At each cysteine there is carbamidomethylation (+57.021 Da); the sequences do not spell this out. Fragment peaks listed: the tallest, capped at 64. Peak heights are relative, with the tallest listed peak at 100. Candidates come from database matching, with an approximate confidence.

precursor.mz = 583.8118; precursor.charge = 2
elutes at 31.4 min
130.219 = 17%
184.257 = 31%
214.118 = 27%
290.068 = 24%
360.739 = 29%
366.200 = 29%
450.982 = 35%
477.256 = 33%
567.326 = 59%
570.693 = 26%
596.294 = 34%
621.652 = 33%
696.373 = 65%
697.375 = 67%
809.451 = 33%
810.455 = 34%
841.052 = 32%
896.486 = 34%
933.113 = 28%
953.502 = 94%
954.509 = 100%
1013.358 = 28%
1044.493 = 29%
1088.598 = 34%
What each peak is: y4+ (567.326) | y5+ (696.373) | y6+ (809.451) | y7+ (896.486) | y8+ (953.502) | y8++ (477.256) | b2+ (214.118) | y6+ M+1 (810.455) | y8+ M+1 (954.509)
Possible peptides:
1. VNGSLETKYR (prob. 99%)
Modifications: none; Error: -0.1 ppm; Explained intensity: 50%; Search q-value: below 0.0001; Protein match: Non-selective voltage-gated ion channel VDAC1 (Vdac1, Q60932); Residues: 67-76; Protein's organism: Mus musculus; Neutral mass: 1165.609 Da; Order not fixed by the main ion series: V1-N2, T7-R10

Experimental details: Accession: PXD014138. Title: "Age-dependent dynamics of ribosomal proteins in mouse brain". Organism(s): Mus musculus. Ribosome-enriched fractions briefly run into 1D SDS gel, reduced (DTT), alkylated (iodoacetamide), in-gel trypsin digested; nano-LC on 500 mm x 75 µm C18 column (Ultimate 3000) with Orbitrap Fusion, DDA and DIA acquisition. Experimental condition: strain: CD-1 IGS. The digest was prepared with trypsin. Analysis was carried out on Orbitrap Fusion.